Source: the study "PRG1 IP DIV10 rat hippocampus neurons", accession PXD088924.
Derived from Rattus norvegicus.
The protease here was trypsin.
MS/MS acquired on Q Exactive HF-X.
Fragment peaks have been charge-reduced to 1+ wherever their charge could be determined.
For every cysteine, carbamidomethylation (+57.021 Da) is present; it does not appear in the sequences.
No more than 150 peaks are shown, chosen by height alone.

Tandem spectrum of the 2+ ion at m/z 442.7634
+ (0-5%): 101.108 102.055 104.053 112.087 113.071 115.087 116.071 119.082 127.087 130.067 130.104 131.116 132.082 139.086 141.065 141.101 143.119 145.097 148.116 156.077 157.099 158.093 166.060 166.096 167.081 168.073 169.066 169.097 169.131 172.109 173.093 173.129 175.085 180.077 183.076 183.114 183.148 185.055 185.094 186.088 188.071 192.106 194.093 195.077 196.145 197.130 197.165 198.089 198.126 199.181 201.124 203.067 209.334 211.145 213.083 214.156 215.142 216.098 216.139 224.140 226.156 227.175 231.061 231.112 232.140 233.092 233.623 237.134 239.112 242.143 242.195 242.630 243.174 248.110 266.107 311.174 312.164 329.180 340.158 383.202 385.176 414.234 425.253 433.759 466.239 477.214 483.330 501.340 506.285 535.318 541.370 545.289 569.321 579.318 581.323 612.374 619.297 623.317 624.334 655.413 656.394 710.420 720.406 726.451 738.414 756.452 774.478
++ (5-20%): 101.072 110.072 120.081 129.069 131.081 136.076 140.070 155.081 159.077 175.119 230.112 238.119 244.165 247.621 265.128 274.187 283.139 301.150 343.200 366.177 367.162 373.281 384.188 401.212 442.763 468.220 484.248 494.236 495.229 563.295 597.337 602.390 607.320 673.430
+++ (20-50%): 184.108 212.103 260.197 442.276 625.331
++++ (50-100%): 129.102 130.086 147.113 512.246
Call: SAANPALLK [70%]
Matched peaks:
- Imm-K, 101.108
- y1-H2O, 129.102
- y1-NH3, 130.086
- y1-H2O isotope, 130.104
- a2, 131.081
- b2-H2O, 141.065
- internal PA-CO, 141.101
- y1, 147.113
- y1 isotope, 148.116
- internal AN-CO, 158.093
- b2, 159.077
- internal PA, 169.097
- internal AN, 186.088
- internal LL-CO, 199.181
- b3-H2O, 212.103
- internal LL, 227.175
- b3, 230.112
- y2, 260.197
- internal ANP, 283.139
- y3, 373.281
- precursor-H2O++, 433.759
- precursor++, 442.763
- a6, 484.248
- b6-H2O, 494.236
- b6, 512.246
- y5, 541.370
- a7, 597.337
- b7-H2O, 607.320
- b7, 625.331
- y6, 655.413
- a8, 710.420
- b8-H2O, 720.406
- y7, 726.451
- b8, 738.414